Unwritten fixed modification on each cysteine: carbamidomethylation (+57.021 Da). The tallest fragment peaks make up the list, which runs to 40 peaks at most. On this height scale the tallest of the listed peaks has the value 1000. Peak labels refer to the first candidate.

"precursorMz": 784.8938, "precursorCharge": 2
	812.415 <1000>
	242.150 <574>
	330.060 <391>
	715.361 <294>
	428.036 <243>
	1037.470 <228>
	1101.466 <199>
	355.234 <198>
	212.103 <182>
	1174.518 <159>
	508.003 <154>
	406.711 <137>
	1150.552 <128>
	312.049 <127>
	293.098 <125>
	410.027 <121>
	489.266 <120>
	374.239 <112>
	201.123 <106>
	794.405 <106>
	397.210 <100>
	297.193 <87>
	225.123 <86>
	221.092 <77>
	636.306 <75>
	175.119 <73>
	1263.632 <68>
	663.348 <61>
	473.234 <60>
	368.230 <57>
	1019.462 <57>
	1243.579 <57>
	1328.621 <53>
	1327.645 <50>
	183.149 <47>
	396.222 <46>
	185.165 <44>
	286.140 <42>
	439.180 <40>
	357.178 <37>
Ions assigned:
y10: 1101.466
y12: 1327.645
b2: 242.150
b3: 355.234
y5-CH4SO: 473.234
y10-CH4SO: 1037.470
y11-CH4SO: 1150.552
y12-CH4SO: 1263.632
b2-NH3: 225.123
Putative peptide: IQLIGGTWYGGEM(+15.99)K
Assignment confidence: low

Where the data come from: The digest was prepared with trypsin.